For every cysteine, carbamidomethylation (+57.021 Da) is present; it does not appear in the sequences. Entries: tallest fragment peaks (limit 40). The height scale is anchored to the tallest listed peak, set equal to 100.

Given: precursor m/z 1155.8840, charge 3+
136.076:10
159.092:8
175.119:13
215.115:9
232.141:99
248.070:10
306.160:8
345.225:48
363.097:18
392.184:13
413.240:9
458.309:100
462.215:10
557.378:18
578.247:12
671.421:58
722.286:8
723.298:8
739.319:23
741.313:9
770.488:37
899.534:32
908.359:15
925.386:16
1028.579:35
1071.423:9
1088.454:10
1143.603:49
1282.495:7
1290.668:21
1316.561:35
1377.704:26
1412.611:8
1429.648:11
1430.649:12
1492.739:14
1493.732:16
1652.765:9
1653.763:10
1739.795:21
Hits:
#1 WFQNYGEYLDILAISCDSFDEEVNVLIGR - secure
PTMs: only the fixed ones | Elemental formula: C157H229N37O50S | Calculated mass: 3464.6235 Da | Share of listed intensity explained: 95% | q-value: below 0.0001 | Source protein: S-adenosylmethionine-dependent nucleotide dehydratase RSAD2 (RSAD2, Q8WXG1) | Location: 165-193 | Observed mass: 3464.630 Da | Order taken from the database: W1-Q3, N4-Y5, G6-E7, L9-D10, L12-I14
Peaks accounted for:
ion	m/z
immonium Y	136.08
immonium W	159.09
y1+	175.12
y2-NH3+	215.12
y2+	232.14
internal SC	248.07
a2+	306.16
y3+	345.23
internal SCD	363.10
internal YLD	392.18
internal DILA	413.24
y4+	458.31
b3+	462.22
y5+	557.38
y6+	671.42
b5+	739.32
y7+	770.49
y8+	899.53
b7-NH3+	908.36
b7+	925.39
y9+	1028.58
b8-NH3+	1071.42
b8+	1088.45
y10+	1143.60
y11+	1290.67
b10+	1316.56
y12+	1377.70
b11-NH3+	1412.61
b11+	1429.65
b11+ iso1	1430.65
y13+	1492.74
y13+ iso1	1493.73
y14+	1652.77
y14+ iso1	1653.76
y15+	1739.80

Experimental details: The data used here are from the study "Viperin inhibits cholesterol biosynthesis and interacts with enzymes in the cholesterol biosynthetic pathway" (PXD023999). organism=Homo sapiens. Conditions of this sample: strain: HEK293T; material: cells; genotype: 3x-FLAG-viperin overexpression; treatment: anti-FLAG pull-down; extract: anti-FLAG immunoprecipitation. Peptides were generated by digestion with trypsin. Acquisition: HCD on Orbitrap Fusion.